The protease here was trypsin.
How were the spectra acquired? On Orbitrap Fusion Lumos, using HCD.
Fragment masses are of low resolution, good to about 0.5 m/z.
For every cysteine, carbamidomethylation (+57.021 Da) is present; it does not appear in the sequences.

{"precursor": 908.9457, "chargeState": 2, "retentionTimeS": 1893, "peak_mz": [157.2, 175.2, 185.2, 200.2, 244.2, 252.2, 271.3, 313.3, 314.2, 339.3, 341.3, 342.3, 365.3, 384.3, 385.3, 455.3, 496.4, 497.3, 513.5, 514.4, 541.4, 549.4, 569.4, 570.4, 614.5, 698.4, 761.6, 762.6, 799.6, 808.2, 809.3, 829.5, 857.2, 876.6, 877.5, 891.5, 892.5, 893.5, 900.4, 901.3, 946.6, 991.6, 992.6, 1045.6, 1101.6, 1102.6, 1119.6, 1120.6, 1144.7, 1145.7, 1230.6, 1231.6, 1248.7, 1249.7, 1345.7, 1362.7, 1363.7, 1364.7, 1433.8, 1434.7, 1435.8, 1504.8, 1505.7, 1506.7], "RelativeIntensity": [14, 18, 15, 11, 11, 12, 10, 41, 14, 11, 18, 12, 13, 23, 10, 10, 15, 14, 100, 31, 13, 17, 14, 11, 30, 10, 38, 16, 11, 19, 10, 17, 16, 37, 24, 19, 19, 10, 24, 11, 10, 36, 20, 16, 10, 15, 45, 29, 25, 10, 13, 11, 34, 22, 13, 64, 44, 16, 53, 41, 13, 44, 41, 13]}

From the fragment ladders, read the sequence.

The 2+ precursor at m/z 908.9457 corresponds to a neutral mass of 1815.877 Da.

y ladder (C-terminus first), start = water + proton (19.018):
y1 175.2: +156.2 = R
y(n) 513.5: +338.3 = unidentified residues
y(n) 614.5: +101.0 = T
y(n) 761.6: +147.1 = F
y(n) 876.6: +115.0 = D
y(n) 991.6: +115.0 = D
y(n) 1119.6: +128.0 = K/Q
y(n) 1248.7: +129.1 = E
y(n) 1362.7: +114.0 = N
y(n) 1433.8: +71.1 = A
y(n) 1504.8: +71.0 = A
The gap from the last y ion to the whole peptide (MH+) is 312.1, which corresponds to a gap consistent with R + R

b series, read from the N-terminus, beginning at a proton (1.007):
b2 185.2: +184.2 = tentatively A + L/I, or P + S, order unknown
b3 313.3: +128.1 = K/Q
b4 384.3: +71.0 = A
b5 455.3: +71.0 = A
b6 569.4: +114.1 = N
b7 698.4: +129.0 = E

Combined: [184.2](K/Q)AANE(K/Q)DDFT[338.3]R. These steps give only the mass of each gap.

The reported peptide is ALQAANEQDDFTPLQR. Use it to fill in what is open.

The gap of 184.2 is AL, calculated 184.121.
The gap of 338.3 is PLQ, calculated 338.195.
Peptide mass: 1815.875 Da (calculated).

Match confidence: 0.99
Annotation: a2 or y1-H2O (157.2), y1 (175.2), b2 (185.2), b3 (313.3), b4 (384.3), b5 (455.3), y4-NH3 or y8++ (496.4), y4 (513.5), y4 isotope (514.4), a6 (541.4), b6 (569.4), y5 (614.5), b7 (698.4), y6 (761.6), y6 isotope (762.6), y7 (876.6), y7 isotope (877.5), prec-H2O++ (900.4), y8 (991.6), y8 isotope (992.6), y9-H2O (1101.6), y9-NH3 (1102.6), y9 (1119.6), y9 isotope (1120.6), y10-H2O (1230.6), y10 (1248.7), y10 isotope (1249.7), y11-NH3 (1345.7), y11 (1362.7), y11 isotope (1363.7), y12 (1433.8), y12 isotope (1434.7), y13 (1504.8), y13 isotope (1505.7)